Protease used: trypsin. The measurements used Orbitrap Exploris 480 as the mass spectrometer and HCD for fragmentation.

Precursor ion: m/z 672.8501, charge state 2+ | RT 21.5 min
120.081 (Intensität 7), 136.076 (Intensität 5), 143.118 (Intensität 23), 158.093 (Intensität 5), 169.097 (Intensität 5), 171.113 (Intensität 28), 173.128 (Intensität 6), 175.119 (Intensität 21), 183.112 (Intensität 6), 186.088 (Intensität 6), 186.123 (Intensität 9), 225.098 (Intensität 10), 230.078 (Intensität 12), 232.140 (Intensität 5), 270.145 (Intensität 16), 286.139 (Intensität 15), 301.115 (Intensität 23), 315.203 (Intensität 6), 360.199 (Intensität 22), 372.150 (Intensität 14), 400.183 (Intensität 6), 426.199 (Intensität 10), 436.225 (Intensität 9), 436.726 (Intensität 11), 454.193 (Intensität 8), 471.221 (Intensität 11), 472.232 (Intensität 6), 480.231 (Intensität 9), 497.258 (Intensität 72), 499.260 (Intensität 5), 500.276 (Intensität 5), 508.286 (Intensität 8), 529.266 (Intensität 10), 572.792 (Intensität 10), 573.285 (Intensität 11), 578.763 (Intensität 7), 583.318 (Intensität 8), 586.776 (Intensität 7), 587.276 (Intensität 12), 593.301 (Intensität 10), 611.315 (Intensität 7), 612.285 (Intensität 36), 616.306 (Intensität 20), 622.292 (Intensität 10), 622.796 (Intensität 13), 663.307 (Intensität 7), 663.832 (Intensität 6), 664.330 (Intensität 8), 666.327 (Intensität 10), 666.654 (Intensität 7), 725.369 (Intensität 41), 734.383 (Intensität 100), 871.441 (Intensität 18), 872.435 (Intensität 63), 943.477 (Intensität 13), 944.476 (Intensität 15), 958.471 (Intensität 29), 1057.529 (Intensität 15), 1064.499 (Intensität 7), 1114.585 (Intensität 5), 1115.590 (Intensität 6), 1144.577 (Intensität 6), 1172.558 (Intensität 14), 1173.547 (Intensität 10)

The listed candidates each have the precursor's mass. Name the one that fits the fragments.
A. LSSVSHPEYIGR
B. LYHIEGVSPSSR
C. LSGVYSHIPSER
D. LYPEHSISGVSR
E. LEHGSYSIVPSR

Pick A, LSSVSHPEYIGR. How many b and y ions match? 13 for A, 2 for B, 4 for C, 2 for D and 2 for E.

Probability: 99%
Marked peaks: imm Y (136.076); y1-NH3+ (158.093); a2+ (173.128); y1+ (175.119); b2-H2O+ (183.112); y2+ (232.140); b3-H2O+ (270.145); y7++ (436.225); y8-NH3++ (471.221); y4+ (508.286); y9++ (529.266); y10++ (572.792); a6+ (583.318); b6-H2O+ (593.301); b6+ (611.315); y11++ (616.306); parent-H2O++ (663.832); parent-NH3++ (664.330); y6+ (734.383); y7+ (871.441); y8+ (958.471); y9+ (1057.529); y10+ (1144.577)